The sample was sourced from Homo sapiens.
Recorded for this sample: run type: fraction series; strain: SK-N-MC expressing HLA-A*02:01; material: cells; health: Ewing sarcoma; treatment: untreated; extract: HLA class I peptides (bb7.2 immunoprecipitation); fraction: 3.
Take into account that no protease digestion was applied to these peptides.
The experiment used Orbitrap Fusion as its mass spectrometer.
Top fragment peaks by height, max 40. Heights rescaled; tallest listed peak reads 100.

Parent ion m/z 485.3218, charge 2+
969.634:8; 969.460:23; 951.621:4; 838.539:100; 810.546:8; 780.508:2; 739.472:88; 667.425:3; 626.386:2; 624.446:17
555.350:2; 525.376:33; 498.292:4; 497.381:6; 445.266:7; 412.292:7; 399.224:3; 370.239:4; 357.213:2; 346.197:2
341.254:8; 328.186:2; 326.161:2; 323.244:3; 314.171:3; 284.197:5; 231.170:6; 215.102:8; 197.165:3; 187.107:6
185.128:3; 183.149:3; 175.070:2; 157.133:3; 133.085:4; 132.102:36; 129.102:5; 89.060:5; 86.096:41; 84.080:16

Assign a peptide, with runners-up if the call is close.
KLVAIVDVI
Posterior probability: 99%

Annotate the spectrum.
84.080 -> imm(K-17); 86.096 -> imm(L/I); 132.102 -> y1; 157.133 -> internal AI-28; 185.128 -> internal AI; 187.107 -> internal VD-28; 215.102 -> internal VD; 231.170 -> y2; 284.197 -> internal LVA; 314.171 -> internal VDV; 323.244 -> b3-18; 328.186 -> y3-18; 341.254 -> b3; 346.197 -> y3; 370.239 -> b7^2; 399.224 -> internal AIVD; 412.292 -> b4; 445.266 -> y4; 497.381 -> a5; 525.376 -> b5; 624.446 -> b6; 739.472 -> b7; 810.546 -> a8; 838.539 -> b8; 969.634 -> parent

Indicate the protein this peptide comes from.
Large ribosomal subunit protein eL14 (RPL14, P50914), residues 23 to 31.

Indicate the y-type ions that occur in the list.
y1, y2, y3 and y4.

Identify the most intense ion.
m/z 838.539 is labelled b8, which refers to the first 8 residues (KLVAIVDV), charge 1+.

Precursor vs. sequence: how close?
We calculate m/z 485.3208, so the error is +2.1 ppm.